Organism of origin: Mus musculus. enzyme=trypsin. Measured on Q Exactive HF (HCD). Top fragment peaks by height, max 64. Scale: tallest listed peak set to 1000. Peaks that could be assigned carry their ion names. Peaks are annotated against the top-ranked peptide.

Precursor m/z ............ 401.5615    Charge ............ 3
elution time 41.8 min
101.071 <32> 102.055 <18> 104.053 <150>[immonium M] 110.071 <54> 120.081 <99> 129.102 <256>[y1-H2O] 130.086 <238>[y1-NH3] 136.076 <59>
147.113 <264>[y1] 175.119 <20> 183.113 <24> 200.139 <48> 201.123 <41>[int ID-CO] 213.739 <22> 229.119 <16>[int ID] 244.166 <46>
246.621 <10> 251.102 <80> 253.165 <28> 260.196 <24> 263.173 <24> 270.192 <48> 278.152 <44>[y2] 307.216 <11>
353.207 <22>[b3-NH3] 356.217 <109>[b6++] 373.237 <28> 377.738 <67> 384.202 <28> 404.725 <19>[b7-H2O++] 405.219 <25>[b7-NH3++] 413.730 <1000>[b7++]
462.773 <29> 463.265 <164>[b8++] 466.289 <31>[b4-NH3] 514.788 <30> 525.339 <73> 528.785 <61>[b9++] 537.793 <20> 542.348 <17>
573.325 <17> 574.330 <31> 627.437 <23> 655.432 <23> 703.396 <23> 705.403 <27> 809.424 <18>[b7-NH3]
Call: RRGIIDDVMK - 90%
Mods: none
Elemental formula: C50H91N17O15S
Theoretical neutral mass: 1201.6601 Da
Matched intensity: 69%
Backbone bonds with an ion: 4 of 9
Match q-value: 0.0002
Protein: Centrosomal protein of 76 kDa (Cep76, Q0VEJ0)
Residues: 58-67
Taxon: Mus musculus
Observed mass: 1201.663 Da
Order taken from the database: R1-D6